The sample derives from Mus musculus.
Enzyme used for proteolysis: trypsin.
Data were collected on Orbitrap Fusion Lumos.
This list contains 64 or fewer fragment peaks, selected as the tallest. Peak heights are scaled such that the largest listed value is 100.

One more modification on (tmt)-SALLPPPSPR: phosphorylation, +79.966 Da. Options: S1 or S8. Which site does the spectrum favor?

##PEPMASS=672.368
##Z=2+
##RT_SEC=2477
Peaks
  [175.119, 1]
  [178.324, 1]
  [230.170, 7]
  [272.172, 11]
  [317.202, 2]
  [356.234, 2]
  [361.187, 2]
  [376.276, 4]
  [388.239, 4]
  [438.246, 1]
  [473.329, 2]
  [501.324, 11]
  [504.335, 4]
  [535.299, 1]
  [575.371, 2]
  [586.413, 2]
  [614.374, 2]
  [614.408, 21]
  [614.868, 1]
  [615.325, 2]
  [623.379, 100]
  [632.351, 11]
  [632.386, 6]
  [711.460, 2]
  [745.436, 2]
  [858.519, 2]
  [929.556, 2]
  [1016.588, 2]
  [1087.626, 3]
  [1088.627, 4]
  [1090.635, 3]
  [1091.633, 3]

A fit to b2 at 388.239, b3 at 501.324 and b4 at 614.408 is obtained with S8 and not with S1. S8 bears the modification, and the peptide is (tmt)-SALLPPPS(ph)PR.

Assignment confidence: 99%
Peak assignments: 175.119 = y1 | 272.172 = y2 | 317.202 = b1 | 388.239 = b2 | 501.324 = b3 | 614.408 = b4 | 711.460 = b5 | 438.246 = y4-H3PO4 | 535.299 = y5-H3PO4 | 632.351 = y6-H3PO4 | 745.436 = y7-H3PO4 | 858.519 = y8-H3PO4 | 929.556 = y9-H3PO4 | 473.329 = a3 | 586.413 = a4 | 623.379 = precursor-H3PO4(2+) | 230.170 = tag ion